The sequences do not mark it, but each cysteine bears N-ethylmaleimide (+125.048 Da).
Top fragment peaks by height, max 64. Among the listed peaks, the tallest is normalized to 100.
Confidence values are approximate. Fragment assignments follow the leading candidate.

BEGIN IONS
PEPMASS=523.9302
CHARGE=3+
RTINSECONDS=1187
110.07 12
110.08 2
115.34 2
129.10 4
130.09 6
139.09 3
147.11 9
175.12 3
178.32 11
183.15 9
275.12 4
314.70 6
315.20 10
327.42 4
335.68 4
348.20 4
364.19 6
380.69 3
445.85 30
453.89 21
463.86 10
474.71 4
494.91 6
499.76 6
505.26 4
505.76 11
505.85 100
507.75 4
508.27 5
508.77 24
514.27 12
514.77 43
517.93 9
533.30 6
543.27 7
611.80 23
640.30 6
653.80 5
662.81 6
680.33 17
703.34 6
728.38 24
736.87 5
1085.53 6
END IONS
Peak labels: 147.11 -> y1, 533.30 -> y5, 335.68 -> y6 2+, 364.19 -> y7 2+, 507.75 -> y10 2+, 1085.53 -> y11, 543.27 -> y11 2+, 611.80 -> y12 2+, 680.33 -> y13 2+, 453.89 -> y13 3+, 736.87 -> y14 2+, 348.20 -> b3, 662.81 -> b13 2+, 129.10 -> y1-H2O, 130.09 -> y1-NH3, 315.20 -> y3-H2O, 653.80 -> b13-H2O 2+, 703.34 -> b14-H2O 2+, 183.15 -> a2, 517.93 -> prec-H2O 3+, 110.07 -> imm. H
Matches:
1) PLHHAASEGHAESVK (confidence 99%)
PTMs: none; Chemical formula: C67H104N22O22; Precursor error: -0.5 ppm; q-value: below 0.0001

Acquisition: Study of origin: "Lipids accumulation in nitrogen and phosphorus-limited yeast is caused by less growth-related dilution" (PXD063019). Species in the dataset: Yarrowia lipolytica and Rhodotorula toruloides. Experimental condition: strain: IFO0880; material: cells; method: label-free data-dependent acquisition, Orbitrap Fusion Lumos. The proteins underwent trypsin digestion. The peptide ions were fragmented by HCD.